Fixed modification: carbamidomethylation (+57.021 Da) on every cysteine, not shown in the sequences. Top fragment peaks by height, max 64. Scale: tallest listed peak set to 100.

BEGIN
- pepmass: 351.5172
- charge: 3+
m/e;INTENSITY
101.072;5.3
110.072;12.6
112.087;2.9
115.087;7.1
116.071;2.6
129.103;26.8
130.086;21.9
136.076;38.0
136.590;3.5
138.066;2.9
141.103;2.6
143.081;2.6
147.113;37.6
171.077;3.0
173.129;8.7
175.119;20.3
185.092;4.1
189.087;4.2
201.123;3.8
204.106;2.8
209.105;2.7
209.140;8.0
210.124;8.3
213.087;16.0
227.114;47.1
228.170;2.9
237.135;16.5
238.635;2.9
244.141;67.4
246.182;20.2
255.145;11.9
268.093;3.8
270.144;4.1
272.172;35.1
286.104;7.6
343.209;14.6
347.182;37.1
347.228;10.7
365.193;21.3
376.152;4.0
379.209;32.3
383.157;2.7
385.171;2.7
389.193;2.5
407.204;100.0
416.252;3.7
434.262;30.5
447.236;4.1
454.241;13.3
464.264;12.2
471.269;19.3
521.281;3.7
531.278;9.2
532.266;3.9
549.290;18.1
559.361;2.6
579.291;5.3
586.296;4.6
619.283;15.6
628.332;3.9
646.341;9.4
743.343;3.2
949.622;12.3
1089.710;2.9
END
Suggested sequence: SRYPDSTVK
Certainty: 99%
Mods: none; Elemental formula: C45H73N13O16; Monoisotopic mass: 1051.5298 Da; Error: -0.0 ppm; Explained intensity: 63%; From protein: ATP-dependent 6-phosphofructokinase (pfk, O15648); Location: 366-374
Peak identities: 112.087 -> immonium R-NH3; 129.103 -> y1-H2O; 130.086 -> y1-NH3; 136.076 -> immonium Y; 147.113 -> y1; 171.077 -> int ST-H2O; 173.129 -> int TV-CO; 185.092 -> int PD-CO; 189.087 -> int ST; 201.123 -> int TV; 204.106 -> b3^2+; 213.087 -> int PD; 227.114 -> b2-NH3; 228.170 -> y2-H2O; 244.141 -> b2; 246.182 -> y2; 347.228 -> y3; 376.152 -> int YPD; 379.209 -> a3; 389.193 -> b3-H2O; 407.204 -> b3; 416.252 -> y4-H2O; 434.262 -> y4; 531.278 -> y5-H2O; 532.266 -> y5-NH3; 549.290 -> y5; 619.283 -> b5; 628.332 -> y6-H2O; 646.341 -> y6

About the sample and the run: Sample organism: Trypanosoma brucei. BioID streptavidin enrichment; short SDS-PAGE single band, reduction, alkylation, in-gel trypsin digest; nanoLC C18 108 min gradient on Q Exactive, positive mode, top-12 data-dependent HCD. Experimental condition: material: cells; time: bloodstream form. The protein sample was treated with trypsin for digestion. Measured on Q Exactive. These are deconvoluted peaks, so an ion of higher charge, the precursor included, can appear at its 1+ m/z.